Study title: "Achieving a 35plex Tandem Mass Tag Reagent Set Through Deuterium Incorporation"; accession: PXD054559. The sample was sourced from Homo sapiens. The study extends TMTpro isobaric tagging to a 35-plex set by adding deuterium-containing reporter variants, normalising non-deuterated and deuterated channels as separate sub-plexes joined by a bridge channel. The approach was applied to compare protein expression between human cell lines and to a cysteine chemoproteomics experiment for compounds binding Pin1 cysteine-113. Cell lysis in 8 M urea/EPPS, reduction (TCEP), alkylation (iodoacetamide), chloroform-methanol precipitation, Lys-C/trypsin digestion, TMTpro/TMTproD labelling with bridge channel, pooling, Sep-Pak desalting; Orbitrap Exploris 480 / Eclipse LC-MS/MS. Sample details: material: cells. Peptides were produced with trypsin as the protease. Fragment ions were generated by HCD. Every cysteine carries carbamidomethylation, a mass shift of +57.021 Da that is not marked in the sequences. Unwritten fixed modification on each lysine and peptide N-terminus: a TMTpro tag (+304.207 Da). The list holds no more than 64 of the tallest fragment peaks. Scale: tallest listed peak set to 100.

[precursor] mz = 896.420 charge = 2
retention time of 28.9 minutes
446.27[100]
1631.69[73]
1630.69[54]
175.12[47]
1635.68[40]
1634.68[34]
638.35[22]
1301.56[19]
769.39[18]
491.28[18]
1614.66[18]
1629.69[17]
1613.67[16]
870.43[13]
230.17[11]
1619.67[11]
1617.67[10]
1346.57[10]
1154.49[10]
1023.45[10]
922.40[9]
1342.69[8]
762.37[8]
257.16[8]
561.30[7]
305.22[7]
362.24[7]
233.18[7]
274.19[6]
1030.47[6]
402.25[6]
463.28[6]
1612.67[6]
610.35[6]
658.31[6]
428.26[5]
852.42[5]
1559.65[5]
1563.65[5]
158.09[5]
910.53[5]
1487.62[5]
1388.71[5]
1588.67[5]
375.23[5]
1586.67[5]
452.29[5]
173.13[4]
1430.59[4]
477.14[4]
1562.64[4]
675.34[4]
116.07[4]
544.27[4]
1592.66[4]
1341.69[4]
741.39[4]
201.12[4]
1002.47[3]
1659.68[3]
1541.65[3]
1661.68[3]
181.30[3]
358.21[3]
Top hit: GEFMTCSNDATVR
Match confidence: secure, 99%
Other contenders: none
Intensity explained: 51%
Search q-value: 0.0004
Protein: WD repeat-containing protein 70 (WDR70, Q9NW82)
Protein positions: 297-309
Measured neutral mass: 1790.825 Da
Order not shown by the fragments: none
Peak labels: y1-17 = 158.09; int TV-28 = 173.13; y1 = 175.12; int TV = 201.12; y2-17 = 257.16; y2 = 274.19; whole tag = 305.22; y3-17 = 358.21; b1 = 362.24; y3 = 375.23; y4-18 = 428.26; y4 = 446.27; a2 = 463.28; int CSND = 477.14; b2 = 491.28; y5-17 = 544.27; y5 = 561.30; a3 = 610.35; b3 = 638.35; y6-17 = 658.31; y6 = 675.34; a4 = 741.39; y7 = 762.37; b4 = 769.39; b5-18 = 852.42; b5 = 870.43; y8 = 922.40; a6 = 1002.47; y9 = 1023.45; b6 = 1030.47; y10 = 1154.49; y11 = 1301.56; b9 = 1346.57; y12 = 1430.59